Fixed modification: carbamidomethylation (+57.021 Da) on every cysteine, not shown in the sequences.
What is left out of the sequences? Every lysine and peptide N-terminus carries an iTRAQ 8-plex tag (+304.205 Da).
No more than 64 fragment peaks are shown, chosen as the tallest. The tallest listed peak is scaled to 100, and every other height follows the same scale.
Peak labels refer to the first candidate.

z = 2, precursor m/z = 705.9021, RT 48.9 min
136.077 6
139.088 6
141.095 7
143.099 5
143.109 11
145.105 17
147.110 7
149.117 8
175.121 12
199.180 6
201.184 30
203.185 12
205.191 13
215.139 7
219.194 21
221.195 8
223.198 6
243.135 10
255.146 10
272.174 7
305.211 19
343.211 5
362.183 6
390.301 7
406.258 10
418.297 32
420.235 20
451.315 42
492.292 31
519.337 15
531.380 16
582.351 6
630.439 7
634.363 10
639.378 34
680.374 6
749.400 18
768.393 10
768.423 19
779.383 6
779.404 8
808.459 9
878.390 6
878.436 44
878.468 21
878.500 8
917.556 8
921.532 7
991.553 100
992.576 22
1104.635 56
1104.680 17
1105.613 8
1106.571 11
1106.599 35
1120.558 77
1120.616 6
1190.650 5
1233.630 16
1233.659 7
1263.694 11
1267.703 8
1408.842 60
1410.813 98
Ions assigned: 175.121 -> y1 +R, 272.174 -> y2 +P, 343.211 -> y3 +A, 991.553 -> y8, 420.235 -> b1 +D, 808.459 -> b4 +FLQ, 921.532 -> b5 +L, 255.146 -> y2-NH3, 1410.813 -> prec
First choice: DFLQLFAPR
ID confidence: highly likely
Also possible: none in contention
Modifications: only the fixed ones
Error: -5.5 ppm
Matched intensity: 23%
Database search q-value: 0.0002
Protein: Solute carrier family 5 member 2 (SLC5A2, A0ABI7Y3G9)
Position in protein: 340-348
Organism: Felis catus
Measured neutral mass: 1409.790 Da
Order taken from the database: F2-Q4

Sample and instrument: Species sampled: Felis catus. Experimental condition: time: 7 days post-infection. The digesting enzyme was trypsin. Mass spectrometer used: TripleTOF 5600.